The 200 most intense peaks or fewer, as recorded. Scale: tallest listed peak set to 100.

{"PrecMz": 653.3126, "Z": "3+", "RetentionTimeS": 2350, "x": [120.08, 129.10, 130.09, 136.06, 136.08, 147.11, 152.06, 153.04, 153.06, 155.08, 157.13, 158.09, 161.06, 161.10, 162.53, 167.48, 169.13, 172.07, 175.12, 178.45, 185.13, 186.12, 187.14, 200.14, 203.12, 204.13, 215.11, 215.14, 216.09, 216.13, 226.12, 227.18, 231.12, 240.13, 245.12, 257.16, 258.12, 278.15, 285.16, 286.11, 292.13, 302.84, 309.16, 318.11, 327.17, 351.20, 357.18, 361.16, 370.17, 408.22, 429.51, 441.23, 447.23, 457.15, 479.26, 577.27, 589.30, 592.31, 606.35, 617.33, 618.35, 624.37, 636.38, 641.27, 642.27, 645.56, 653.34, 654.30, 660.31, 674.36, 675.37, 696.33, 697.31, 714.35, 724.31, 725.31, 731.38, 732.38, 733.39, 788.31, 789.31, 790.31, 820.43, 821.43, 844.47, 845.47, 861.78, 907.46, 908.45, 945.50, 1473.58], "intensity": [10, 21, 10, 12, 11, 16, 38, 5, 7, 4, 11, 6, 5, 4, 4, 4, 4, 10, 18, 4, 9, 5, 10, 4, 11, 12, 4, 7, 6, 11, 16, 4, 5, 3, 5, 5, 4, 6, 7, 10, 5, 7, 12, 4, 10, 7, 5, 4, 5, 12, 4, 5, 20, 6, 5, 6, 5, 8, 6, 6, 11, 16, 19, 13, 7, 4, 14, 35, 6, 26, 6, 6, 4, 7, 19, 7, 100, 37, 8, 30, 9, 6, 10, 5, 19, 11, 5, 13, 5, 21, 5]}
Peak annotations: 175.12 is y1+ | 447.23 is y4+ | 617.33 is y6+ | 674.36 is y7+ | 731.38 is y8+ | 844.47 is y9+ | 945.50 is y10+ | 185.13 is b2+ | 641.27 is b6+ | 788.31 is b7+ | 158.09 is y1-NH3+ | 245.12 is y2-NH3+ | 215.11 is y4-H2O++ | 714.35 is y8-NH3+ | 157.13 is a2+ | 172.07 is GGG internal | 285.16 is IGGG internal | 309.16 is PQT-H2O internal | 327.17 is PQT internal | 457.15 is M(ox)HGD internal | 642.27 is b6+ isotope | 675.37 is y7+ isotope | 732.38 is y8+ isotope | 733.39 is y8+ 2nd isotope | 789.31 is b7+ isotope | 790.31 is b7+ 2nd isotope | 845.47 is y9+ isotope
Top hit: ALM(ox)HGDM(ox)PQTIGGGIGQSR 99%
Elemental formula: C79H132N26O28S2 | Monoisotopic mass: 1956.9146 Da | Explained intensity: 44% | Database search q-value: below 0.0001 | From protein: Aspartate--ammonia ligase (asnA, B4F0D5) | Organism: Proteus mirabilis | Order not fixed by the main ion series: A1-L2, M3-D6, P8-Q9, G14-I15, G16-S18

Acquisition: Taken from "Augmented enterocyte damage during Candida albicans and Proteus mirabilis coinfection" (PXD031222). Species listed for the study: Candida albicans and Proteus mirabilis HI4320. Experimental condition: strain: HI4320; medium: KBM cell culture medium; treatment: none (unconditioned medium); time: 5 h. Proteins were cut into peptides with trypsin. The spectra were recorded on Q Exactive HF.